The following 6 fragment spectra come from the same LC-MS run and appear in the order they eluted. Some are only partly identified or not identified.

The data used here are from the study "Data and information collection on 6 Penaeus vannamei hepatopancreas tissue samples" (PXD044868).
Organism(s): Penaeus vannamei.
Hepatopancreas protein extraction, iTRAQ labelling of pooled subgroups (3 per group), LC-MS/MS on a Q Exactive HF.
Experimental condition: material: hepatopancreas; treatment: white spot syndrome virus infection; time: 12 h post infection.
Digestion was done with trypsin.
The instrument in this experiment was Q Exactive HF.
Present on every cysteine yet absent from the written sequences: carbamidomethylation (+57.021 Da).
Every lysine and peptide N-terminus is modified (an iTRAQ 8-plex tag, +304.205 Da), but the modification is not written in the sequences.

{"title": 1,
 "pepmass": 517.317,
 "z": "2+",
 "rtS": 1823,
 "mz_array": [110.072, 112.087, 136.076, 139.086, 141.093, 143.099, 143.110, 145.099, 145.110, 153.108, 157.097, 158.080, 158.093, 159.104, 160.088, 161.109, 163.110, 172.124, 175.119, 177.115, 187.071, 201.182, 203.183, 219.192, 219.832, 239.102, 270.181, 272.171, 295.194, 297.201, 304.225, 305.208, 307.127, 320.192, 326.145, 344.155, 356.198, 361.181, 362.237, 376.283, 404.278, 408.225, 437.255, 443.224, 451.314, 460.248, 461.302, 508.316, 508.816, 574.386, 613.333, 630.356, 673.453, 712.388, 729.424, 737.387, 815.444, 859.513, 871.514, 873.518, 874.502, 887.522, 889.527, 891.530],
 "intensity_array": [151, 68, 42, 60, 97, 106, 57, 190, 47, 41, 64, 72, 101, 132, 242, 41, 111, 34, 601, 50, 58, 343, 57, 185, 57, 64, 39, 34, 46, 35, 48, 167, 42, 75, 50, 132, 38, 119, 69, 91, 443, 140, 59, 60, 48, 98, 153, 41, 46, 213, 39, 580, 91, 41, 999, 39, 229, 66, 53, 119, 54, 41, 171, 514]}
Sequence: VGLVGER
How sure: 0.50
Precursor neutral mass: 1032.619 Da
Peak assignments: {"112.087": "imm(R-NH3)", "158.093": "y1-NH3", "175.119": "y1", "270.181": "internal GLV", "344.155": "y3-NH3", "361.181": "y3", "376.283": "a1", "404.278": "b1", "443.224": "y4-NH3", "460.248": "y4", "461.302": "b2", "508.316": "precursor-H2O²⁺", "508.816": "precursor-H2O²⁺+i", "574.386": "b3", "613.333": "y6-NH3", "630.356": "y6", "673.453": "b4", "859.513": "b6"}

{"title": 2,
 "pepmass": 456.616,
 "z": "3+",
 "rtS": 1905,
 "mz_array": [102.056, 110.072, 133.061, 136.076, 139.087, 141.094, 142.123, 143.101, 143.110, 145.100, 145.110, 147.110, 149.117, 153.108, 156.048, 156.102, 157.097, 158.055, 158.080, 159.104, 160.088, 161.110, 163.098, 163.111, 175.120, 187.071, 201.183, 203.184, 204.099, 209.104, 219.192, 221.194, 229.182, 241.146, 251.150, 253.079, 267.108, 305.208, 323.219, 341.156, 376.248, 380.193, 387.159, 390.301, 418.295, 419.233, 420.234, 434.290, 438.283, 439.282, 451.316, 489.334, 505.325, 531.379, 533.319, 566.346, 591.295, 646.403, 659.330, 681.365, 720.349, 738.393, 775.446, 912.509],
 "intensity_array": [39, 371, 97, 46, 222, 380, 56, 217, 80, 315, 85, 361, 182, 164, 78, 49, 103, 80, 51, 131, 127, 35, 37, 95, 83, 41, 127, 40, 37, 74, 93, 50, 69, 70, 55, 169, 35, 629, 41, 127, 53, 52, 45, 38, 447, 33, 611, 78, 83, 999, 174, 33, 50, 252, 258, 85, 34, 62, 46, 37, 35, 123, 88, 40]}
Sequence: IIVGDDK
How sure: 0.90
PTMs: only the fixed ones
Share of listed intensity explained: 14%
Cleavages seen: 6 of 6
Protein match: DNA-directed RNA polymerase subunit (C7M84_017118, A0A423SL49)
Protein positions: 1252-1258
Precursor neutral mass: 1366.826 Da
Peak assignments: {"390.301": "a1", "418.295": "b1", "419.233": "y5²⁺", "434.290": "y1-NH3", "451.316": "y1", "531.379": "b2", "566.346": "y2", "681.365": "y3", "738.393": "y4"}

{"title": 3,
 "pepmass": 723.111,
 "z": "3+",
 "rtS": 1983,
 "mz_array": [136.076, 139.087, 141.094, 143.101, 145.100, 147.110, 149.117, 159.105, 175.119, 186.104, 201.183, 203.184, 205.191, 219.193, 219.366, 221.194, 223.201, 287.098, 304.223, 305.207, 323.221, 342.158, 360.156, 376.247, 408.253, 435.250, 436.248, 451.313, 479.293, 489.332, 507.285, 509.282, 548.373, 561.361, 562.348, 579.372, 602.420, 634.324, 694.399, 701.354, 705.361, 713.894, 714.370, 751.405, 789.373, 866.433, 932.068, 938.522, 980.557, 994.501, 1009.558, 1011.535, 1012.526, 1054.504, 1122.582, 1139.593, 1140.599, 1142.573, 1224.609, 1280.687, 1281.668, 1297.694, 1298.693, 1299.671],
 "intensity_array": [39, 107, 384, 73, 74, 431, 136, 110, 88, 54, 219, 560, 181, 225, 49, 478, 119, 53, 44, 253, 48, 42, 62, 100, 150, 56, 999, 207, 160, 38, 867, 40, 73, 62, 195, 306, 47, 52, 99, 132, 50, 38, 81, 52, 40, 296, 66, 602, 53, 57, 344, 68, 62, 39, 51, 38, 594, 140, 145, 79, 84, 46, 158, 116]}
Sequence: no confident match
Precursor neutral mass: 2166.311 Da

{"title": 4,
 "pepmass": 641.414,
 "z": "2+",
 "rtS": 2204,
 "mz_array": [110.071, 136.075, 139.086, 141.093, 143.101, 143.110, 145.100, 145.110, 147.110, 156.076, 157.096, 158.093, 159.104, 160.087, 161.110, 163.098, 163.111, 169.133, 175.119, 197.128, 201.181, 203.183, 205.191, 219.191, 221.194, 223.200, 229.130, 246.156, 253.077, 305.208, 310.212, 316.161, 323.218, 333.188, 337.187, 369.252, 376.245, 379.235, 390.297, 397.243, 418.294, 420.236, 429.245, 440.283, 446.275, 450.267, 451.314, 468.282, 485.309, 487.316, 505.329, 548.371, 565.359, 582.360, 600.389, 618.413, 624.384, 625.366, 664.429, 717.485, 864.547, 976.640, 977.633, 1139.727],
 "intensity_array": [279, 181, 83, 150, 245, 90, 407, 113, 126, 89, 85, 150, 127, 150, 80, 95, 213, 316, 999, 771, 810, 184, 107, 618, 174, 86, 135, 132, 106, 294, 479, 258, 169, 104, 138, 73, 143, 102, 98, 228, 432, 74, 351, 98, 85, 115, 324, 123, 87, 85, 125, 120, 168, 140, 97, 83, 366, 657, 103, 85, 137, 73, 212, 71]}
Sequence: LSIVGGK
How sure: 0.65
Precursor neutral mass: 1280.813 Da
Peak assignments: {"390.297": "a1", "418.294": "b1", "451.314": "y1", "487.316": "b2-H2O", "505.329": "b2", "565.359": "y3", "618.413": "b3", "664.429": "y4", "717.485": "b4", "864.547": "y6"}

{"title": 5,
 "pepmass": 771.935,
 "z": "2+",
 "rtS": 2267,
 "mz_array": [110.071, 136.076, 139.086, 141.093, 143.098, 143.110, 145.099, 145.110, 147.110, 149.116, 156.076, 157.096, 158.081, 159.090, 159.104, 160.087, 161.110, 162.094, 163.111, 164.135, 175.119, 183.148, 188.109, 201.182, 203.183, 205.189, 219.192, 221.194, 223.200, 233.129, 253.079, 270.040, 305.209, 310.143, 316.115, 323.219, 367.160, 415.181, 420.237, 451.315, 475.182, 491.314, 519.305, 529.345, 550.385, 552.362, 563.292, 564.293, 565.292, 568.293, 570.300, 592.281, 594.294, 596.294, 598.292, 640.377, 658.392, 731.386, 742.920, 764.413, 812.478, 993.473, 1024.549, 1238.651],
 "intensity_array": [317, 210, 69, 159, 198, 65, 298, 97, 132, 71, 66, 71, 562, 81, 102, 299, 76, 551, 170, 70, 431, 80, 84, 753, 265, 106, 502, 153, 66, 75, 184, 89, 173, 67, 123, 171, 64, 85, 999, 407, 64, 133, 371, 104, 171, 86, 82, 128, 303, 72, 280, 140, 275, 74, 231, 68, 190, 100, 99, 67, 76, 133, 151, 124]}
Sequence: DVPDFDVK
How sure: 0.60
Precursor neutral mass: 1541.855 Da
Peak assignments: {"305.209": "whole tag", "420.237": "b1", "451.315": "y1", "475.182": "internal PDFD", "491.314": "a2", "519.305": "b2", "550.385": "y2", "731.386": "b4", "812.478": "y4", "993.473": "b6", "1024.549": "y6"}

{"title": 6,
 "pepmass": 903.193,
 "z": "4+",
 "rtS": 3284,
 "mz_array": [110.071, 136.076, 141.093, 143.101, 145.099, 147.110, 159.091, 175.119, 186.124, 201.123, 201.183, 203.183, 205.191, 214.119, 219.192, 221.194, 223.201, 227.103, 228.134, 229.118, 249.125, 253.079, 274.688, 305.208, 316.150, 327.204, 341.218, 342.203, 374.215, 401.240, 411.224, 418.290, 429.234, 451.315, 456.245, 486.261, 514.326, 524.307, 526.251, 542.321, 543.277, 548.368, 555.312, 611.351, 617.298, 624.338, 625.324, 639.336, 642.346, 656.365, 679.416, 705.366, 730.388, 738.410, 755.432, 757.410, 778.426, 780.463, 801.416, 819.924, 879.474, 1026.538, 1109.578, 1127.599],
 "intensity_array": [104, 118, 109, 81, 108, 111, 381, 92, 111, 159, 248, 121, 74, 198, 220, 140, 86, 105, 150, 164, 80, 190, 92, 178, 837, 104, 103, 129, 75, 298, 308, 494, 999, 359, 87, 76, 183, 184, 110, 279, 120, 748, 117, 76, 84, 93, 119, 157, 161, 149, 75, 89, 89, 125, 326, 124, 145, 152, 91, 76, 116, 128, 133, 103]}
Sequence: GSTLDTFTWNDMNEPSVFSGPEITMPK
How sure: 0.90
PTMs: only the fixed ones
Share of listed intensity explained: 24%
Cleavages seen: 9 of 26
Protein match: Glucosidase II subunit alpha (C7M84_001073, A0A3R7PRD0)
Protein positions: 506-532
Precursor neutral mass: 3608.743 Da
Peak assignments: {"159.091": "imm(W)", "274.688": "y2²⁺", "451.315": "y1", "548.368": "y2", "679.416": "y3", "755.432": "y11²⁺", "778.426": "b5", "780.463": "y4", "879.474": "b6", "1026.538": "b7", "1109.578": "b8-H2O", "1127.599": "b8"}